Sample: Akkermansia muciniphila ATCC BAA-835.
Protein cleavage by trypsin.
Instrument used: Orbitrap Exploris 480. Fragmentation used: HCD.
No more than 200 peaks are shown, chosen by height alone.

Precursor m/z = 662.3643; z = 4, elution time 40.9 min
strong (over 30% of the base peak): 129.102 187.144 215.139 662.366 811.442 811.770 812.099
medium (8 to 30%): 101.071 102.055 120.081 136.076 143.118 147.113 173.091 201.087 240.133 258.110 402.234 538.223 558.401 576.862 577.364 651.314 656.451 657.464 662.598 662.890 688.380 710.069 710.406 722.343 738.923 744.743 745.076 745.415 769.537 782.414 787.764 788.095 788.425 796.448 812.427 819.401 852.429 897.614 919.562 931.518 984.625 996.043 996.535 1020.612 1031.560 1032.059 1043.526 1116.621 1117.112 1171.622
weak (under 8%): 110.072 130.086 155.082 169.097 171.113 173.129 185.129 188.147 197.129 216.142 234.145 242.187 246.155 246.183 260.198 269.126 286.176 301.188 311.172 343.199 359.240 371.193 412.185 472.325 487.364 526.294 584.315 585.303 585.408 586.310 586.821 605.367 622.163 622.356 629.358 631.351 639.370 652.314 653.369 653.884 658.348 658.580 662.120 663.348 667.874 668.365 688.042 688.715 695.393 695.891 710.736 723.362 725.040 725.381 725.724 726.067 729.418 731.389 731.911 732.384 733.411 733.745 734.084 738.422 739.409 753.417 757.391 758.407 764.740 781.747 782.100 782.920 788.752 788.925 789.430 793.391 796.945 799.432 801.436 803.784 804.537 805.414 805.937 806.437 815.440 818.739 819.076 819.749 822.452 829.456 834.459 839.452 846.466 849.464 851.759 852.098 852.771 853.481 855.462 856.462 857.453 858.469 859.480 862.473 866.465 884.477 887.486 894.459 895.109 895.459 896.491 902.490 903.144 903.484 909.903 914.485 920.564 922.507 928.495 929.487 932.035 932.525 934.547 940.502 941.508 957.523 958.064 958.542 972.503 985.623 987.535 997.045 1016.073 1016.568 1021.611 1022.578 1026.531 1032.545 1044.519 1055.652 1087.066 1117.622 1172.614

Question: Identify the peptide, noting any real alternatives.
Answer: TLAEGLAEAVKHAAIKDASMLHELK
Certainty: 99%

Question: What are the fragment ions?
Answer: a2 (187.144), y23^3 13C (811.770), y23^3 (811.442), precursor^4 (662.366), y23^3 13C2 (812.099), b2 (215.139), y1-H2O (129.102), y21^3 13C (745.076), y22^3 13C2 (788.425), y21^3 (744.743), y22^3 13C (788.095), y23^3 13C3 (812.427), y19^2 13C (1032.059), y19^2 (1031.560), y22^3 (787.764), y14^2 (782.414), y9 (1043.526), y19^3 13C (688.380), y17^2 (931.518), y18^2 (996.043), y21^3 13C2 (745.415), y21^2 (1116.621), internal AEG (258.110), internal GL-CO (143.118), imm(E) (102.055), y1 (147.113), y10 (1171.622), internal AE (201.087), internal AE-CO (173.091), a2 13C (188.147), imm(H) (110.072), y19^3 (688.042), y15^2 (846.466), y8 (928.495), y7 (857.453), y14^2 13C (782.920), internal GL (171.113), y19^3 13C2 (688.715), y16-NH3^2 (887.486), y2 (260.198), y5 (639.370), b22^3 (753.417), internal LAEG (371.193), b3 (286.176), y20^3 (725.724), y18-NH3^2 (987.535), y4 (526.294), y2-H2O (242.187), b2 13C (216.142), y1-NH3 (130.086), y10^2 (586.310), y5-NH3 (622.356), b15^2 (738.422), y17-H2O^2 (922.507), y7-H2O (839.452), b2-H2O (197.129), b15-H2O^2 (729.418), internal LA (185.129)

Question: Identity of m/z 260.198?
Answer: It is y2 at m/z 260.198: the last 2 residues (LK), charge 1+.